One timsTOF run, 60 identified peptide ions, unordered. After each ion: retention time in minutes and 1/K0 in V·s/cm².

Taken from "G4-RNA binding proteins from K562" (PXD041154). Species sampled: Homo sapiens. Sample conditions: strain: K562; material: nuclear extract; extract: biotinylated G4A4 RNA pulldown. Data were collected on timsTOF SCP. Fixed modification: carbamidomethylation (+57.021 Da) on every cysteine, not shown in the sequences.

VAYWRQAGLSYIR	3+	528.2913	26.6	0.827
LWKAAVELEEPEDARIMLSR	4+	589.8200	31.1	0.905
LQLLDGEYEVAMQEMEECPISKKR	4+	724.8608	35.0	0.911
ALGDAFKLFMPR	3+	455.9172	39.3	0.786
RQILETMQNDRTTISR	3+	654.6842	16.9	0.895
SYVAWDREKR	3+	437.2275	13.7	0.718
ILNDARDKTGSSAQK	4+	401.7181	7.1	0.727
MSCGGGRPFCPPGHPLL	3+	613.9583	24.2	0.830
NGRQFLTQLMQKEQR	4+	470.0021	24.8	0.721
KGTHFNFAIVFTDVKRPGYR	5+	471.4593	27.1	0.806
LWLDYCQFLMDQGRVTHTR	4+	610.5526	35.2	0.856
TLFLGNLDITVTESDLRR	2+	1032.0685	37.1	1.262
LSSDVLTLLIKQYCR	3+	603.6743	41.1	0.876
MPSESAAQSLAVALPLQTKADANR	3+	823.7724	29.8	1.076
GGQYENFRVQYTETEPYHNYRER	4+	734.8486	20.1	0.923
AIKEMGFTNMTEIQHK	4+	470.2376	21.2	0.777
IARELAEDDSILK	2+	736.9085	20.7	1.006
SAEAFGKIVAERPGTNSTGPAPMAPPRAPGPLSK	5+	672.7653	23.1	0.975
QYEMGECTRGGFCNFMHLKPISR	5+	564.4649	27.6	0.835
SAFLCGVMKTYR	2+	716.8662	26.4	1.017
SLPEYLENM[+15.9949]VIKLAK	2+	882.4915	37.2	1.167
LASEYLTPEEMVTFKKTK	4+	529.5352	25.8	0.801
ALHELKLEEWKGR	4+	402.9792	18.6	0.741
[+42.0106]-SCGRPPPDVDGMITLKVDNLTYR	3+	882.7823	33.1	1.002
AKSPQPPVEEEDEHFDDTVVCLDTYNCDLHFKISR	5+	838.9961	30.9	1.005
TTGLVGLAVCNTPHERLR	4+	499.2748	22.1	0.797
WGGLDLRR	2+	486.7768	21.4	0.825
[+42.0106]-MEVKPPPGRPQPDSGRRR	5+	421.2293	12.0	0.779
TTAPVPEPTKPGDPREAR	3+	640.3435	12.9	0.876
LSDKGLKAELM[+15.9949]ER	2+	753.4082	16.7	1.068
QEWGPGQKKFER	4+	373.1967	13.1	0.686
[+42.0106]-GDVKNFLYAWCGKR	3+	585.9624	35.7	0.824
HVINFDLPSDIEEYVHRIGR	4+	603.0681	38.6	0.849
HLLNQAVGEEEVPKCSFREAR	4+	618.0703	18.2	0.904
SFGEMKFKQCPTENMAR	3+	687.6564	18.7	0.930
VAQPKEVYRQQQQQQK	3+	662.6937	8.7	0.878
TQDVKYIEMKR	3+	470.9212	14.0	0.749
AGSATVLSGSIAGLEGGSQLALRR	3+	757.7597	32.0	1.045
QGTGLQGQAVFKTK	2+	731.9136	16.5	1.057
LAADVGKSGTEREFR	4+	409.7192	13.2	0.781
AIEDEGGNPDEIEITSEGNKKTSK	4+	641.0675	16.7	0.877
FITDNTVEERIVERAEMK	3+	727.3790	28.7	0.947
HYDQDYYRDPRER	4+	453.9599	12.6	0.755
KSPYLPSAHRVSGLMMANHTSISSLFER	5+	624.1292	29.2	0.921
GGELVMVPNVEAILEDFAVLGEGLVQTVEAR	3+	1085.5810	43.0	1.228
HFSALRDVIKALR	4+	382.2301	27.1	0.733
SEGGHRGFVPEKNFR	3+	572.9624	12.2	0.861
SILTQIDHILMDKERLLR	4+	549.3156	41.2	0.813
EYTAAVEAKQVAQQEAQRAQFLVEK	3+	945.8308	31.3	1.160
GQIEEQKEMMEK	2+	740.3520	13.2	0.982
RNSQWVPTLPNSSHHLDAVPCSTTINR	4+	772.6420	23.0	0.966
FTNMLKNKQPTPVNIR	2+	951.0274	18.3	1.149
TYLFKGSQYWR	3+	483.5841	25.6	0.773
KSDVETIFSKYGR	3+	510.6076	22.7	0.837
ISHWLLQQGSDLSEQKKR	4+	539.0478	19.7	0.797
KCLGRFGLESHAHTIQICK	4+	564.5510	16.9	0.882
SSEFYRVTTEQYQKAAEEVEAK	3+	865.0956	28.1	1.038
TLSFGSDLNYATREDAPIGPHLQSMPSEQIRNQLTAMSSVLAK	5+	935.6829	39.6	1.119
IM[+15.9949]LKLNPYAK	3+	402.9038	21.5	0.753
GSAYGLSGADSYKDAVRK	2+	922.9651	16.7	1.126